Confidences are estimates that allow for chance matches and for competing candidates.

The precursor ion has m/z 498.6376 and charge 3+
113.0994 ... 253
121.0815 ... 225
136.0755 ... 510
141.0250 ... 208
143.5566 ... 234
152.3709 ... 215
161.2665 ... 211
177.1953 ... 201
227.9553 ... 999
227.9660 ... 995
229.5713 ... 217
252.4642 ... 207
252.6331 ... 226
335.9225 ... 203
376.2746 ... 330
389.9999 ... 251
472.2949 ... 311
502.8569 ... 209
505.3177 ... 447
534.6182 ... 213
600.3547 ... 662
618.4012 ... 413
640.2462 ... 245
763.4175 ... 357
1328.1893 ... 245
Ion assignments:
376.27 → y1
505.32 → y2
618.40 → y3
472.29 → b2
600.35 → b3
763.42 → b4
136.08 → imm. Y
Leading candidate: [TMT6plex]-IEQYLLEK[TMT6plex]
Confidence in the match: near certain
Mods: a TMT 6/10/11-plex tag on the N-terminus and a TMT 6/10/11-plex tag on K8 | Calculated monoisotopic mass: 1492.8907 Da | Observed mass: 1492.891 Da | Order taken from the database: I1-E2

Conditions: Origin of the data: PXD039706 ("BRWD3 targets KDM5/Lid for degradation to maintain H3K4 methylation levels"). Biological source: Drosophila melanogaster. Sample conditions: material: embryos; time: 18-24 h after egg laying; extract: anti-HA immunoprecipitation; mixed conditions: BRWD3-HA IP and Oregon-R control IP, 3 replicates each. Digestion of the proteins employed trypsin. MS instrument: Orbitrap Fusion | fragmentation: HCD.